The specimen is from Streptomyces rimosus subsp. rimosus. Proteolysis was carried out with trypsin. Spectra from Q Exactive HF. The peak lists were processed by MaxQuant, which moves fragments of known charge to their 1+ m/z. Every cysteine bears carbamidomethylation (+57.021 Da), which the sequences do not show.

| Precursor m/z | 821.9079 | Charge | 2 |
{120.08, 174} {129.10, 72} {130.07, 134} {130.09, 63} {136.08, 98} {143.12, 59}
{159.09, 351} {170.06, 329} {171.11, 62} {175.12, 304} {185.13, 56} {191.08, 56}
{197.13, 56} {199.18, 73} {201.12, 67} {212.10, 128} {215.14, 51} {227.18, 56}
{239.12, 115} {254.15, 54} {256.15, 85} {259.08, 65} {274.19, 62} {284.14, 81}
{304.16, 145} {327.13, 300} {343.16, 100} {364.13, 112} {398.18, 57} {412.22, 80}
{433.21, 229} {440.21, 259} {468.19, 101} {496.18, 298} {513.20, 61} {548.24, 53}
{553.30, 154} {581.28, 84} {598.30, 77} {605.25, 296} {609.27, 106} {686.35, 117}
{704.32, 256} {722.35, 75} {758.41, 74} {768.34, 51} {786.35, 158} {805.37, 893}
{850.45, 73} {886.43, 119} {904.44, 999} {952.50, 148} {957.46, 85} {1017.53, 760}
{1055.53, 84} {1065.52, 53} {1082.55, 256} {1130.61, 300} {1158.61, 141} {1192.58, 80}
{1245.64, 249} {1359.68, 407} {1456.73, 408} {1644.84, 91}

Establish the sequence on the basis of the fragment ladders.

With m/z 821.9079 and charge 2+, the precursor has a neutral mass of 1641.801 Da.

The y ions, taken from the C-terminus, build up from water plus a proton (19.018):
y1 175.12: +156.10 = R
y2 304.16: +129.04 = E
y3 433.21: +129.05 = E
y4 548.24: +115.03 = D
y5 605.25: +57.01 = G
y6 704.32: +99.07 = V
y7 805.37: +101.05 = T
y8 904.44: +99.07 = V
y9 1017.53: +113.09 = L/I
y10 1130.61: +113.08 = L/I
y11 1245.64: +115.03 = D
y12 1359.68: +114.04 = N
y13 1456.73: +97.05 = P
Last y -> MH+ (whole peptide): 186.08 = W

The b series is read from the N-terminus and starts from a proton (1.007):
b2 284.14: +283.13 = perhaps P + W (order unknown)
b3 398.18: +114.04 = N

It matches WPNDLLVTVGDEER, which is 1641.800 Da by calculation. The masses do not tell L from I, so that choice is not read from the ladders.

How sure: 99%
Fragment assignments: imm. W = 159.09; y1 = 175.12; int(LL-CO) = 199.18; int(VT) = 201.12; int(PN) = 212.10; int(LL) = 227.18; a2 = 256.15; b2 = 284.14; y2 = 304.16; int(PND) = 327.13; int(NDL) = 343.16; b3 = 398.18; y3 = 433.21; int(PNDL) = 440.21; b4-NH3 = 496.18; y4 = 548.24; int(PNDLL) = 553.30; y5 = 605.25; b5-NH3 = 609.27; y6 = 704.32; b6-NH3 = 722.35; y7 = 805.37; y8-H2O = 886.43; y8 = 904.44; y9 = 1017.53; y10 = 1130.61; y11 = 1245.64; y12 = 1359.68; y13 = 1456.73